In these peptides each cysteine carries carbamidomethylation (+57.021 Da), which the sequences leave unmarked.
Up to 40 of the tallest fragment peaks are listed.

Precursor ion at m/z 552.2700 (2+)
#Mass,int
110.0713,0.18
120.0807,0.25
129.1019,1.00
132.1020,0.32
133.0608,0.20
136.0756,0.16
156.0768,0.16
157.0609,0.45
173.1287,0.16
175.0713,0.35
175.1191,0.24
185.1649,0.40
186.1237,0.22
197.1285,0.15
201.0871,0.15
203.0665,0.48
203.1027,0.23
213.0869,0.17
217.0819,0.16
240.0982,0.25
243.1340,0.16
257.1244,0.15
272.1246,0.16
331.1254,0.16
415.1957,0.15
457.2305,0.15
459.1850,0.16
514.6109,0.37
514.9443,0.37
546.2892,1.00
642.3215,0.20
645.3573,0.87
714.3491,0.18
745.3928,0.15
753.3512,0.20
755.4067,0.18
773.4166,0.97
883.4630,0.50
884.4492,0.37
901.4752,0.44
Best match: SDQQVREEL (prob. 0.99)
Modifications: none
Formula: C44H74N14O19
Calculated mass: 1102.5255 Da
Cleavages seen: 6 of 8
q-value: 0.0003
Order taken from the database: S1-D2
Annotated peaks: {"y1": 132.1020, "y4": 546.2892, "y5": 645.3573, "y6": 773.4166, "y7": 901.4752, "b2": 203.0665, "b3": 331.1254, "b4": 459.1850, "b6": 714.3491, "y2-H2O": 243.1340, "y6-H2O": 755.4067, "y7-H2O": 883.4630, "y7-NH3": 884.4492, "a2": 175.0713, "int. QQ": 257.1244, "int. REE": 415.1957}

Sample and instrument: Sampled organism(s): Caenorhabditis elegans. Protease for the digest: chymotrypsin.